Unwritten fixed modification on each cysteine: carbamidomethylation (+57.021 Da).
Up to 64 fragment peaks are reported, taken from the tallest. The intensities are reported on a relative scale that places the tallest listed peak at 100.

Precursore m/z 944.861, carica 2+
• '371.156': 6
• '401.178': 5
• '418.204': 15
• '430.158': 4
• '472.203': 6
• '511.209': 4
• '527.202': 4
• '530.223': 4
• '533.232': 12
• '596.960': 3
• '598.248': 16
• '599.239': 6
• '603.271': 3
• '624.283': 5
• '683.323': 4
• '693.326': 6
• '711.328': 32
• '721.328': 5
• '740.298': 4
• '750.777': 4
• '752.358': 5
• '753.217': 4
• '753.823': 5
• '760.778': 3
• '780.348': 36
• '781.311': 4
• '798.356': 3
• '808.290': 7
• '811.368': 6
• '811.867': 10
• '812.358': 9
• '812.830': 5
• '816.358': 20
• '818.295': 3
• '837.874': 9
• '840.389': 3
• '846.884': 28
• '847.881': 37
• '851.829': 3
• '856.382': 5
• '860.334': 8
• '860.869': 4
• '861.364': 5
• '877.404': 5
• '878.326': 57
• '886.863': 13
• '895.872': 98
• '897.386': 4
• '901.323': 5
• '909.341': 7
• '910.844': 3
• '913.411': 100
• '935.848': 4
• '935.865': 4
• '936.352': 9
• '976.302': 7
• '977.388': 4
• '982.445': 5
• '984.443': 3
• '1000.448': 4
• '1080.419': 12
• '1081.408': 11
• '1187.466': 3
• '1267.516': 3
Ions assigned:
b4	371.156
y3-NH3	401.178
y3	418.204
b5	472.203
b6-H2O	511.209
y4	533.232
b7-H3PO4	598.248
b8-H3PO4	711.328
y12-H2O++	750.777
y6-H2O	798.356
y13-H2O++	808.290
y6	816.358
b9-H3PO4	878.326
prec-H3PO4++	895.872
y15++	909.341
y7	913.411
prec-H2O++	935.848
prec-NH3++	936.352
b9	976.302
y8-H3PO4	982.445
y8	1080.419
Ranked matches:
1) APSDTGS(+79.97)LS(+79.97)PPWDQDR (prob. 90%)
2) APSDT(+79.97)GSLS(+79.97)PPWDQDR (prob. 10%)
PTMs: phosphorylation on S7 and phosphorylation on S9
Elemental formula: C73H111N21O34P2
Monoisotopic mass: 1887.7078 Da
Explained intensity: 59%

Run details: In terms of species, the sample is from Homo sapiens. Cleaved with trypsin. Mass spectrometer: autoflex.